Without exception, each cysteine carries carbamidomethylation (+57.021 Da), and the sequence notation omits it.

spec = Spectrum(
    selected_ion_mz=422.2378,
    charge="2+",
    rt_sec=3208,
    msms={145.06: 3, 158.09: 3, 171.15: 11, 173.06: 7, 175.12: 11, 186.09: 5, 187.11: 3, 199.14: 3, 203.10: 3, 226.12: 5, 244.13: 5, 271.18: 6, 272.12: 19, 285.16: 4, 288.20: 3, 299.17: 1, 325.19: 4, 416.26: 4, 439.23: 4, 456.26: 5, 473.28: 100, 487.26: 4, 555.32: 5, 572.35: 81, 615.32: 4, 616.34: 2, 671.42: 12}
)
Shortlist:
1. GDVVGQIR (prob. 99%)
Mods: none
Precursor mass error: +0.0 ppm
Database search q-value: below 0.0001
Order not fixed by the main ion series: G1-D2
Ions assigned: 473.28 [y4] | 572.35 [y5] | 272.12 [b3] | 671.42 [y6] | 175.12 [y1] | 171.15 [int VV-CO] | 173.06 [b2] | 271.18 [y2-NH3] | 186.09 [int GQ] | 555.32 [y5-NH3] | 456.26 [y4-NH3] | 244.13 [a3] | 285.16 [int VGQ] | 416.26 [y3] | 288.20 [y2] | 199.14 [int VV] | 145.06 [a2] | 158.09 [y1-NH3] | 299.17 [int GQI]

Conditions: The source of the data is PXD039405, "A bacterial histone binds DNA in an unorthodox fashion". Enzymatic digestion was performed using trypsin. Fragmentation | HCD.